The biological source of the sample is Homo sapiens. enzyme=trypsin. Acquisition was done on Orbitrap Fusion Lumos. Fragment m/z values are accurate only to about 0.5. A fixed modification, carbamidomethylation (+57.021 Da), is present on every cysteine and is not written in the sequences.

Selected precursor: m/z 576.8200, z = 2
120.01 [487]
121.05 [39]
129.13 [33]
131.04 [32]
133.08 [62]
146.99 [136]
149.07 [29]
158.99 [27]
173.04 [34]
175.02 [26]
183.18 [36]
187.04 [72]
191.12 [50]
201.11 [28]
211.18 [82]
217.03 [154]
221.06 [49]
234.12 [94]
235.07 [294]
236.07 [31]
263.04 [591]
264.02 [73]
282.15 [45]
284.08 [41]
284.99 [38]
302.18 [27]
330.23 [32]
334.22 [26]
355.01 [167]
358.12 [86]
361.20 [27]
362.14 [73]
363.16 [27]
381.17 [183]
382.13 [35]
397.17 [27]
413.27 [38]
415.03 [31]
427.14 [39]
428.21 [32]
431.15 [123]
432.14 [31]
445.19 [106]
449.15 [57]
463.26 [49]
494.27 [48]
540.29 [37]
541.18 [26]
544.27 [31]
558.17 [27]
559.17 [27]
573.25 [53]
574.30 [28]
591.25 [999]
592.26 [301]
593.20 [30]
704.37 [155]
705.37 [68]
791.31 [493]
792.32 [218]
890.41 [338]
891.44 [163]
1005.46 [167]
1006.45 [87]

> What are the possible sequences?
FDVSIPLFSK (confident)

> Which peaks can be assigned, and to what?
{"146.99": "y1", "234.12": "y2", "381.17": "y3", "494.27": "y4", "591.25": "y5", "704.37": "y6", "791.31": "y7", "890.41": "y8", "1005.46": "y9", "263.04": "b2", "362.14": "b3", "449.15": "b4", "129.13": "y1-H2O", "217.03": "y2-NH3", "573.25": "y5-H2O", "431.15": "b4-H2O", "544.27": "b5-H2O", "235.07": "a2", "334.22": "a3", "382.13": "y3 13C", "592.26": "y5 13C", "705.37": "y6 13C", "792.32": "y7 13C", "891.44": "y8 13C"}

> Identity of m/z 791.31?
Ion: y7. m/z: 791.31. Corresponds to the last 7 residues (SIPLFSK), charge 1+.